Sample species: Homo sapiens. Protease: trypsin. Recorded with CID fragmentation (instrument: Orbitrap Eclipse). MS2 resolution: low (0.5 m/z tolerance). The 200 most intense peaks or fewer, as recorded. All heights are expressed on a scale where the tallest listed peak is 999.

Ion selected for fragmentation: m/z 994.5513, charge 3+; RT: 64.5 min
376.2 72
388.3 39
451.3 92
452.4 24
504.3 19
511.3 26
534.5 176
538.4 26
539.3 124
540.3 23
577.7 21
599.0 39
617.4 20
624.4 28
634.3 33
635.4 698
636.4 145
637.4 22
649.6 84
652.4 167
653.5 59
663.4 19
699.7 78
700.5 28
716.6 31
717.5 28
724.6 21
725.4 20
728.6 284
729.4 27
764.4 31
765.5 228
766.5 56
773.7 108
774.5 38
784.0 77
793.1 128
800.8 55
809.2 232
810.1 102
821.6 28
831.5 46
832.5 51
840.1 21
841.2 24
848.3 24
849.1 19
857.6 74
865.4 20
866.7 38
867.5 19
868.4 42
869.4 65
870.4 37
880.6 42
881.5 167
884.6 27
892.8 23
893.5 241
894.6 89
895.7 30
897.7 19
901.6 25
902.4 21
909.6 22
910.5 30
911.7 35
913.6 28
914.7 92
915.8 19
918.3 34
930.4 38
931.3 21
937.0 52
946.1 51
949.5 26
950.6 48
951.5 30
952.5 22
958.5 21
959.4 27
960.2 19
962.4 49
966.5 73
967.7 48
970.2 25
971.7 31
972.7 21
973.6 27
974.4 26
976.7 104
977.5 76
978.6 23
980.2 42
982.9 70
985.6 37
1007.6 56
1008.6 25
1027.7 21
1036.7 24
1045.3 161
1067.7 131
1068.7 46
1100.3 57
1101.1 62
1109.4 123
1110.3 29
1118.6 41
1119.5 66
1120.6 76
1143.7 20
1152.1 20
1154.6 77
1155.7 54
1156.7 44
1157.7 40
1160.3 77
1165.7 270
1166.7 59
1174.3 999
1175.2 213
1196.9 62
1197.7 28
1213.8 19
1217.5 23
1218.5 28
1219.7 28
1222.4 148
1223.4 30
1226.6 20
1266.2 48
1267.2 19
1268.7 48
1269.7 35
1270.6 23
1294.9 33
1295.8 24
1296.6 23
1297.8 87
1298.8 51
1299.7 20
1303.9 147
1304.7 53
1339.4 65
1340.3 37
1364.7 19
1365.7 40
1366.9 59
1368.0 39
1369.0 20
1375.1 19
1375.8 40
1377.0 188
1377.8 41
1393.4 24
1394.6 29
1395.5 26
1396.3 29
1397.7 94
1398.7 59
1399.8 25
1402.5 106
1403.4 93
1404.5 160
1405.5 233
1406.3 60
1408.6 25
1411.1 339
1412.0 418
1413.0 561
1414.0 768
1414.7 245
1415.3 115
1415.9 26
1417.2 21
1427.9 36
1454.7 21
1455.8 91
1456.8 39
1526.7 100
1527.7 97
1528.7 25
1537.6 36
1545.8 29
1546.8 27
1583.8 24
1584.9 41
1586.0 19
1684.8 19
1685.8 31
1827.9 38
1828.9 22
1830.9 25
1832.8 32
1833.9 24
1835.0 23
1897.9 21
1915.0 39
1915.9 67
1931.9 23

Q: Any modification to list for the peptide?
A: Yes, record a TMTpro tag on the N-terminus, a TMTpro tag on K15 and a TMTpro tag on K18.

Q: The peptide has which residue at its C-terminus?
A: K (lysine).

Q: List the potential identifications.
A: [TMTpro]-AYLLQNFNEEGTTEK[TMTpro]PSK[TMTpro], almost certain

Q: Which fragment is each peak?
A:
1174.3 → b15(2+)
635.4 → y3
728.6 → y8(2+)
1165.7 → y15(2+)
893.5 → b5
765.5 → b4
534.5 → y4(2+)
652.4 → b3
1045.3 → y13(2+)
1222.4 → y16(2+)
1303.9 → y17(2+)
636.4 → y3 iso1
1067.7 → y4
793.1 → y9(2+)
539.3 → b2
1109.4 → y14(2+)
1526.7 → b10
1527.7 → b10 iso1
1397.7 → b9
914.7 → y11(2+)
451.3 → y1
1455.8 → y8
894.6 → b5 iso1
1297.8 → y6
649.6 → y6(2+)
1154.6 → b7
376.2 → b1
1196.9 → y5
1398.7 → b9 iso1
653.5 → b3 iso1
766.5 → b4 iso1
1007.6 → b6
1155.7 → b7 iso1
1298.8 → y6 iso1
1268.7 → b8
1068.7 → y4 iso1
1584.9 → y9
1915.0 → b14
1456.8 → y8 iso1
1827.9 → y11
1269.7 → b8 iso1
1197.7 → y5 iso1
624.4 → a3
511.3 → a2
538.4 → y2
1008.6 → b6 iso1
1583.8 → b11
452.4 → y1 iso1
540.3 → b2 iso1
1828.9 → y11 iso1
617.4 → y3-18
1684.8 → b12
1586.0 → y9 iso1